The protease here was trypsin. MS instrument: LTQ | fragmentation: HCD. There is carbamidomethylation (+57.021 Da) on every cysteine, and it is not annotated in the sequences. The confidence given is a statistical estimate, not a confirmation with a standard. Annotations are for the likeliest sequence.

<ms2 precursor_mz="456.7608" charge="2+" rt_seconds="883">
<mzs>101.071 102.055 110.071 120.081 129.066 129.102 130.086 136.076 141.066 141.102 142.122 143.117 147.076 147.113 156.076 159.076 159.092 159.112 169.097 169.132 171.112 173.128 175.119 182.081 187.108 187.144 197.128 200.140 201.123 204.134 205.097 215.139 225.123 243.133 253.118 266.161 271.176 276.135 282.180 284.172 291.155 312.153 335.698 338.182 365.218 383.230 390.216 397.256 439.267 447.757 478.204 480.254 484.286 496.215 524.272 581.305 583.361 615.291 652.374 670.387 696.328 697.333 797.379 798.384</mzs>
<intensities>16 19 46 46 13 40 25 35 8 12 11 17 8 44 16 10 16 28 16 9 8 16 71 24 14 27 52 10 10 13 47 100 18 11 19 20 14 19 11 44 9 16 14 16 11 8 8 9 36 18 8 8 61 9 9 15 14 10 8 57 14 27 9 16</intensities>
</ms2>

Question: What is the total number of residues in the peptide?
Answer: Residue count: 8.

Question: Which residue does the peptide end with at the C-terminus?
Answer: Lysine, i.e. K.

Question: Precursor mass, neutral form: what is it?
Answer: A neutral mass of 911.507 Da follows from (m/z − 1.00728) × 2.

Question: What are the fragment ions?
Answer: 102.055 (a_1), 110.071 (imm H), 129.102 (y_1-18), 130.086 (y_1-17), 147.113 (y_1), 215.139 (a_2), 225.123 (b_2-18), 243.133 (b_2), 266.161 (y_2-18), 284.172 (y_2), 312.153 (b_3-18), 335.698 (y_6^2+), 338.182 (int SIH), 383.230 (y_7-18^2+), 397.256 (y_3), 447.757 (precursor-18^2+), 484.286 (y_4), 583.361 (y_5), 652.374 (y_6-18), 670.387 (y_6)

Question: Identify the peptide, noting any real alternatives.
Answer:
  ELSVSIHK	99%

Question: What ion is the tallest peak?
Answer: The ion a_2 gives the peak at m/z 215.139; it corresponds to the first 2 residues (EL), charge 1+, minus CO.

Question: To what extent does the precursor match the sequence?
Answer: m/z calculated: 456.7611. Resulting error: -0.6 ppm.

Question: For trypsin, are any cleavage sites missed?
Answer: Zero missed sites.

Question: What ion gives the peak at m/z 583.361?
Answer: Peak m/z 583.361 -> y_5: the last 5 residues (VSIHK), charge 1+.